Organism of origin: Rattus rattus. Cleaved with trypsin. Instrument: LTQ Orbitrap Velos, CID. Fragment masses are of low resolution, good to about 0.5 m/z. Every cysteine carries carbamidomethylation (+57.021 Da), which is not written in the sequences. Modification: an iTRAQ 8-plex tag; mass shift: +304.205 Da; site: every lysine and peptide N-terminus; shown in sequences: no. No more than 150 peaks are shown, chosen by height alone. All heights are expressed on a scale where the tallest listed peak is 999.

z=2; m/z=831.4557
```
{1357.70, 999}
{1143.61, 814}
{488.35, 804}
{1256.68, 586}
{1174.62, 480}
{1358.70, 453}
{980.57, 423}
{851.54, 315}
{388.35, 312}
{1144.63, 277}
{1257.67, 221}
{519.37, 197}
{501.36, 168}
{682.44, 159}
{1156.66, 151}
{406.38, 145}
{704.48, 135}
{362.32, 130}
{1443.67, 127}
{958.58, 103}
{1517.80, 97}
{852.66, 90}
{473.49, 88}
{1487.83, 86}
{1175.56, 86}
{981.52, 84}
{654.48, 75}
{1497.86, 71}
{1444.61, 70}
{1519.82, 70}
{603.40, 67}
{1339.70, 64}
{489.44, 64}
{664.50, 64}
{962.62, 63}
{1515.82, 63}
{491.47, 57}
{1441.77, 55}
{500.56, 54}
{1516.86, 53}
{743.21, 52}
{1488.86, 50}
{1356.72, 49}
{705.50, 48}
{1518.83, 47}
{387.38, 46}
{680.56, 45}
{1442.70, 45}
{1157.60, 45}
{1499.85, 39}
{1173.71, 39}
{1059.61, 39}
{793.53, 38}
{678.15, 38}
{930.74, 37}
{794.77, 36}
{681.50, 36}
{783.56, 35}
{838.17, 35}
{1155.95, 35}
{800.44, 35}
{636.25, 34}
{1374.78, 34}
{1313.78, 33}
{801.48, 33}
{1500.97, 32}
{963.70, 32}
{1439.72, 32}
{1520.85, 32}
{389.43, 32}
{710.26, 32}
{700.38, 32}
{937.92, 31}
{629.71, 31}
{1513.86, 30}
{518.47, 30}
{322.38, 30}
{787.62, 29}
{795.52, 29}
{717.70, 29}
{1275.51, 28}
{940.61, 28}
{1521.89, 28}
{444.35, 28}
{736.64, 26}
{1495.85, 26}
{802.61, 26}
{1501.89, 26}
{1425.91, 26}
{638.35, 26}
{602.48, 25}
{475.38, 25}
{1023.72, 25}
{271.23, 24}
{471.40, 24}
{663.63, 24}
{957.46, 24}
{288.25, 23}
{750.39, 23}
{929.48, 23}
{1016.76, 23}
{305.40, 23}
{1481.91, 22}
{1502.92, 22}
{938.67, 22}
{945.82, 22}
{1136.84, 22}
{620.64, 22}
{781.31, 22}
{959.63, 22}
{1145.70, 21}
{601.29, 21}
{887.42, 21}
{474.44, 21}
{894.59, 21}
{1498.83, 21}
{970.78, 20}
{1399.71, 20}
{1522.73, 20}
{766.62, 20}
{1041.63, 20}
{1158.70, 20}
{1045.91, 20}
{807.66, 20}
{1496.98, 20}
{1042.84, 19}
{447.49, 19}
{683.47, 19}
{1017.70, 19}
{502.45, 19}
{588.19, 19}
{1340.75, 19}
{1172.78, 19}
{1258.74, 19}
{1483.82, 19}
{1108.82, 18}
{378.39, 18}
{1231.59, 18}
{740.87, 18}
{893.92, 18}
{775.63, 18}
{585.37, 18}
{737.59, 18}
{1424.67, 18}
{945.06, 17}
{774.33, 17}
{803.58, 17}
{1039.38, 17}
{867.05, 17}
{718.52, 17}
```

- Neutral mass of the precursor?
  1660.897 Da, calculated as (m/z − 1.00728) × 2.

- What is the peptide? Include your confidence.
  TIYEFTDTVIR, secure, 99%

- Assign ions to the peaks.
  271.23: y2-NH3, 288.25: y2, 387.38: y3, 406.38: b1, 488.35: y4, 489.44: y4 M+1, 491.47: a2, 501.36: b2-H2O, 502.45: b2-H2O M+1, 519.37: b2, 603.40: y5, 654.48: a3, 664.50: b3-H2O, 682.44: b3, 683.47: b3 M+1, 704.48: y6, 705.50: y6 M+1, 783.56: a4, 793.53: b4-H2O, 851.54: y7, 852.66: y7 M+1, 940.61: b5-H2O, 958.58: b5, 959.63: b5 M+1, 962.62: y8-H2O, 963.70: y8-H2O M+1, 980.57: y8, 981.52: y8 M+1, 1041.63: b6-H2O, 1059.61: b6, 1143.61: y9, 1144.63: y9 M+1, 1156.66: b7-H2O, 1157.60: b7-H2O M+1, 1174.62: b7, 1175.56: b7 M+1, 1256.68: y10, 1356.72: b9-H2O, 1374.78: b9, 1487.83: b10, 1488.86: b10 M+1

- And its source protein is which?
  [Pyruvate dehydrogenase (acetyl-transferring)] kinase isozyme 1, mitochondrial (Pdk1, Q63065, Rattus norvegicus), residues 134 to 144.

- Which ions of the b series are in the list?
  b1, b2, b3, b5, b6, b7, b9 and b10.

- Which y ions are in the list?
  y2, y3, y4, y5, y6, y7, y8, y9 and y10.

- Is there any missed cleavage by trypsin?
  None.